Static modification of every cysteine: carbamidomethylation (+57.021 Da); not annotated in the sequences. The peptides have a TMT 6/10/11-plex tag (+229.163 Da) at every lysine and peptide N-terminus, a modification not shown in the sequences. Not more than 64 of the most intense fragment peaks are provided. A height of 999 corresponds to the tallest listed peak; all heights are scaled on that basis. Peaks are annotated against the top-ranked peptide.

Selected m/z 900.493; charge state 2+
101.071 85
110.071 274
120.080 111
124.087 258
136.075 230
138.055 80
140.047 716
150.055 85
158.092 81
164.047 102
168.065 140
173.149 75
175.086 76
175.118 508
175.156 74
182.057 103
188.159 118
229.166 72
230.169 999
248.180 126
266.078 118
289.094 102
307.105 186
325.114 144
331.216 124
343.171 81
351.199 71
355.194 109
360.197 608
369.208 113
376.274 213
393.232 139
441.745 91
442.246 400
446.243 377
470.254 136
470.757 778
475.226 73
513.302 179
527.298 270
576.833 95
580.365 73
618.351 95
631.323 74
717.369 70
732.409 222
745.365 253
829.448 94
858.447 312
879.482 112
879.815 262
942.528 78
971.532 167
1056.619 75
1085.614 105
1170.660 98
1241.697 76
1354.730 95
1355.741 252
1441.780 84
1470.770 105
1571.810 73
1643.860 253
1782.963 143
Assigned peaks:
imm. Q: 101.07
y1-17: 158.09
y1: 175.12
whole tag: 230.17
b1: 331.22
y3-17: 343.17
y3: 360.20
b2: 446.24
y4: 475.23
b4: 631.32
a5: 717.37
b5: 745.37
y7: 829.45
b6: 858.45
y8: 942.53
b7: 971.53
y12: 1354.73
Candidate sequences:
* TDNANILLQIDNAR	0.99
Modifications: only the fixed ones; Theoretical neutral mass: 1798.9740 Da; Cleavages seen: 9 of 13; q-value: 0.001; Source protein: Keratin, type I cytoskeletal 10 (KRT10, P13645); Species: Homo sapiens; Neutral mass: 1798.971 Da; Termini: one end was not made by the enzyme; Order not fixed by the main ion series: N3-A4, L8-I10, N12-A13

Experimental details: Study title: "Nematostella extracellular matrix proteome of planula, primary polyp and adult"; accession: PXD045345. Sample: Nematostella vectensis. Experimental condition: material: decellularized mesoglea (extracellular matrix). The proteins had been digested by trypsin. Which instrument? Q Exactive.